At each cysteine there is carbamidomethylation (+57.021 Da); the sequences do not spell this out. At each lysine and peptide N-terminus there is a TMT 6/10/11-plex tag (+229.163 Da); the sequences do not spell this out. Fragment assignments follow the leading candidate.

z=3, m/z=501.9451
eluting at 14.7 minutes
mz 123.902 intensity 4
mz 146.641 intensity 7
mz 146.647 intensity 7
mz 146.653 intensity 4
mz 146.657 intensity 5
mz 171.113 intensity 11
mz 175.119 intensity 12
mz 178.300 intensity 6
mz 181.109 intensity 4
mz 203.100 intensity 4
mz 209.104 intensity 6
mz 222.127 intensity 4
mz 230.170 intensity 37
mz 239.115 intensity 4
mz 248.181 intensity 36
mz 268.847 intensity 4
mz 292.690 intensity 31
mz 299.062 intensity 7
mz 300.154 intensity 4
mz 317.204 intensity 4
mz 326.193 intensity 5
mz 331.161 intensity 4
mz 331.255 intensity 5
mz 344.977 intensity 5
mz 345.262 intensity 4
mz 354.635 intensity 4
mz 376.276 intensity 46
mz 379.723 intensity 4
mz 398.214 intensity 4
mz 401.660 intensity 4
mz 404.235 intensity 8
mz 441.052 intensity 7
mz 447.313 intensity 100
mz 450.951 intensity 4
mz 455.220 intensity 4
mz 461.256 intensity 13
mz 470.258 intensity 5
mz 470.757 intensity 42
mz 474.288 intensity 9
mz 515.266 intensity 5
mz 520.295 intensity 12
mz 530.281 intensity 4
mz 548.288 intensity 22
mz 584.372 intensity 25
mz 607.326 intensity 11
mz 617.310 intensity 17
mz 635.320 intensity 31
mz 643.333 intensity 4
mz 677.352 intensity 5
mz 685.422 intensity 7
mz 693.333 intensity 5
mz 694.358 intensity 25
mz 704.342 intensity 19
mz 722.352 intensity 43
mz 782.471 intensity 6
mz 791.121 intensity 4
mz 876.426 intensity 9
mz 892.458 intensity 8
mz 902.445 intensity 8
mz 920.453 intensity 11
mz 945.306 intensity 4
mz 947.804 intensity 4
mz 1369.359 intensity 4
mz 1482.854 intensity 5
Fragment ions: 376.276 y1 +K, 447.313 y2 +A, 584.372 y3 +H, 292.690 y3 2+, 685.422 y4 +T, 782.471 y5 +P, 317.204 b1 +S, 404.235 b2 +S, 461.256 b3 +G, 548.288 b4 +S, 635.320 b5 +S, 722.352 b6 +S, 920.453 b8 +PT, 470.258 y7-NH3 2+, 530.281 b4-H2O, 617.310 b5-H2O, 704.342 b6-H2O, 902.445 b8-H2O, 520.295 a4, 607.326 a5, 694.358 a6, 892.458 a8, 181.109 internal HA-CO, 209.104 internal HA, 239.115 internal TH, 230.170 whole tag
ID: SSGSSSPTHAK [0.99]
Modified residues: only the fixed ones
Monoisotopic mass: 1502.8095 Da
Bond coverage: 10 of 10
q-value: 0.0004
Protein: Claudin-11 (Cldn11, Q60771)
Measured neutral mass: 1502.813 Da
Peptide ends: one end was not made by the enzyme
Residues the ladder does not order: none

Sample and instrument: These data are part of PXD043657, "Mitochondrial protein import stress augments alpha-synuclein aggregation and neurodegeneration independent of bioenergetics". The sample was taken from Mus musculus. The peptides result from digestion with trypsin. Acquisition was done on Orbitrap Fusion Lumos.